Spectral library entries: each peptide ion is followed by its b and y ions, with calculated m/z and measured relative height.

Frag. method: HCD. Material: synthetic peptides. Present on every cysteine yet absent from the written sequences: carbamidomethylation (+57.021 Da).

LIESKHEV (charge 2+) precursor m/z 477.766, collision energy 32
118.086 <20> [y1]
227.175 <310> [b2]
247.129 <20> [y2]
356.218 <20> [b3]
364.682 <30> [y6^2+]
384.188 <610> [y3]
421.224 <220> [y7^2+]
512.283 <90> [y4]
599.315 <310> [y5]
728.357 <1000> [y6]
837.446 <20> [b7]
841.441 <240> [y7]

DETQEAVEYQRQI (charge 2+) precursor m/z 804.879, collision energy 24
245.077 <260> [b2]
260.160 <80> [y2]
346.124 <150> [b3]
416.262 <340> [y3]
474.183 <120> [b4]
544.320 <330> [y4]
603.226 <320> [b5]
632.320 <90> [y10^2+]
674.263 <320> [b6]
675.302 <70> [b11^2+]
682.844 <140> [y11^2+]
707.383 <550> [y5]
739.331 <80> [b12^2+]
747.365 <10> [y12^2+]
773.331 <280> [b7]
836.426 <1000> [y6]
902.374 <120> [b8]
935.495 <550> [y7]
1006.532 <530> [y8]
1065.437 <60> [b9]
1135.574 <320> [y9]
1193.496 <20> [b10]
1263.633 <50> [y10]
1349.597 <60> [b11]
1364.680 <20> [y11]

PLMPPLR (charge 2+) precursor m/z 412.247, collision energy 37
175.119 <470> [y1]
211.144 <740> [b2]
241.658 <80> [y4^2+]
288.203 <50> [y2]
385.256 <190> [y3]
439.237 <30> [b4]
482.309 <1000> [y4]
613.349 <600> [y5]
726.433 <350> [y6]

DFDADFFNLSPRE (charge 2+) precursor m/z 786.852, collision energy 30
148.060 <140> [y1]
263.103 <450> [b2]
304.162 <50> [y2]
378.130 <520> [b3]
401.214 <560> [y3]
449.167 <180> [b4]
488.246 <1000> [y4]
564.194 <180> [b5]
601.330 <290> [y5]
711.262 <100> [b6]
715.373 <560> [y6]
858.330 <60> [b7]
862.442 <720> [y7]
1009.510 <450> [y8]
1085.457 <80> [b9]
1124.537 <490> [y9]
1195.574 <180> [y10]
1310.601 <250> [y11]

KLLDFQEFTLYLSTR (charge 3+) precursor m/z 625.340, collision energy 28
175.119 <130> [y1]
242.186 <50> [b2]
276.167 <80> [y2]
320.177 <90> [y5^2+]
355.270 <60> [b3]
363.199 <410> [y3]
373.216 <30> [b6^2+]
376.719 <50> [y6^2+]
437.737 <70> [b7^2+]
470.297 <80> [b4]
476.283 <580> [y4]
500.777 <30> [y8^2+]
561.795 <170> [b9^2+]
617.366 <50> [b5]
618.337 <70> [b10^2+]
639.346 <1000> [y5]
745.424 <130> [b6]
752.430 <370> [y6]
756.411 <40> [b12^2+]
853.478 <260> [y7]
874.467 <280> [b7]
1000.546 <80> [y8]
1021.535 <100> [b8]
1122.583 <130> [b9]
1129.589 <30> [y9]
1235.667 <100> [b10]

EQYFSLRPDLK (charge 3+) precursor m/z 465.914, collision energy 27
147.113 <150> [y1]
258.108 <70> [b2]
260.197 <870> [y2]
314.692 <20> [y5^2+]
371.235 <70> [y6^2+]
414.751 <690> [y7^2+]
472.277 <60> [y4]
488.285 <760> [y8^2+]
569.816 <1000> [y9^2+]
628.378 <30> [y5]
633.846 <30> [y10^2+]
741.462 <20> [y6]
828.494 <180> [y7]
975.562 <50> [y8]

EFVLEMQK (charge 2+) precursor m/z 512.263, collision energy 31
147.113 <170> [y1]
275.171 <160> [y2]
277.118 <220> [b2]
324.673 <40> [y5^2+]
376.187 <40> [b3]
406.212 <390> [y3]
535.254 <650> [y4]
648.339 <1000> [y5]
747.407 <540> [y6]
894.475 <30> [y7]

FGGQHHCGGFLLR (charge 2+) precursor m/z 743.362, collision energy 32
175.119 <290> [y1]
205.097 <80> [b2]
262.119 <50> [b3]
288.203 <50> [y2]
390.177 <70> [b4]
401.287 <40> [y3]
469.688 <30> [b9^2+]
480.248 <240> [y8^2+]
527.236 <280> [b5]
543.222 <70> [b10^2+]
548.355 <20> [y4]
548.777 <410> [y9^2+]
599.764 <50> [b11^2+]
605.377 <50> [y5]
612.806 <20> [y10^2+]
641.317 <160> [y11^2+]
662.398 <330> [y6]
664.295 <180> [b6]
669.828 <200> [y12^2+]
822.429 <830> [y7]
824.326 <80> [b7]
881.347 <20> [b8]
938.369 <40> [b9]
959.488 <1000> [y8]
1085.437 <60> [b10]
1096.547 <230> [y9]
1198.521 <60> [b11]
1311.605 <70> [b12]
1338.648 <30> [y12]

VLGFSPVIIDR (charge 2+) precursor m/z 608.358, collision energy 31
175.119 <140> [y1]
213.160 <240> [b2]
270.181 <150> [b3]
290.146 <40> [y2]
356.721 <100> [y6^2+]
400.237 <20> [y7^2+]
403.230 <50> [y3]
504.282 <10> [b5]
516.314 <60> [y4]
615.382 <40> [y5]
712.435 <520> [y6]
799.467 <410> [y7]
946.536 <100> [y8]
1003.557 <1000> [y9]
1116.641 <100> [y10]

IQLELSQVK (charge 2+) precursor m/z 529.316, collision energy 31
147.113 <40> [y1]
242.150 <460> [b2]
246.181 <30> [y2]
355.234 <60> [b3]
374.240 <30> [y3]
461.272 <180> [y4]
484.277 <20> [b4]
574.356 <180> [y5]
703.398 <300> [y6]
816.483 <1000> [y7]
944.541 <90> [y8]

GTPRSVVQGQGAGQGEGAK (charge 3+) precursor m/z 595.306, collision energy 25
147.113 <30> [y1]
159.076 <100> [b2]
218.150 <10> [y2]
275.171 <90> [y3]
323.661 <20> [y7^2+]
349.203 <30> [b7^2+]
359.180 <30> [y8^2+]
387.691 <70> [y9^2+]
412.230 <20> [b4]
413.233 <190> [b8^2+]
441.743 <110> [b9^2+]
451.720 <90> [y10^2+]
461.235 <140> [y5]
480.231 <90> [y11^2+]
505.773 <150> [b10^2+]
534.283 <170> [b11^2+]
544.260 <100> [y12^2+]
569.802 <80> [b12^2+]
589.294 <310> [y6]
593.794 <30> [y13^2+]
598.331 <170> [b6]
646.315 <600> [y7]
662.342 <20> [b14^2+]
697.399 <480> [b7]
717.353 <260> [y8]
774.374 <1000> [y9]
813.421 <370> [y17^2+]
825.458 <310> [b8]
882.479 <160> [b9]
902.433 <80> [y10]
959.454 <350> [y11]
1010.538 <90> [b10]
1067.559 <20> [b11]
1087.513 <40> [y12]